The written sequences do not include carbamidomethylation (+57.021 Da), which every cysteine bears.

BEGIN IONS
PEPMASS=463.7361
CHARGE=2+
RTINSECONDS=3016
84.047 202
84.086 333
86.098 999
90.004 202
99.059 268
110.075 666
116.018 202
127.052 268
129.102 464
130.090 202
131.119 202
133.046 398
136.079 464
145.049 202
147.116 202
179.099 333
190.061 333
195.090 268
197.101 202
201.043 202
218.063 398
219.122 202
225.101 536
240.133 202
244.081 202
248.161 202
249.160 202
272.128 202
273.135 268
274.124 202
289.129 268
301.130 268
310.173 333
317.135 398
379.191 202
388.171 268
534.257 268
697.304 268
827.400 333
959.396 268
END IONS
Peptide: VGDIYMTK
Confidence: confident
Chemical formula: C41H67N9O13S | Precursor mass error: -0.3 ppm | Matched intensity: 27% | Cleavages seen: 5 of 7 | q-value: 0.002 | Observed mass: 925.458 Da
Ions assigned:
m/z 86.098: imm(L/I)
m/z 129.102: a(2)
m/z 130.090: y(1)-17
m/z 136.079: imm(Y)
m/z 147.116: y(1)
m/z 248.161: y(2)
m/z 272.128: b(3)
m/z 379.191: y(3)
m/z 827.400: y(7)

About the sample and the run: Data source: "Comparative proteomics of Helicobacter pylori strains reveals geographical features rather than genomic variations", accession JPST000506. Peptides were generated by digestion with trypsin.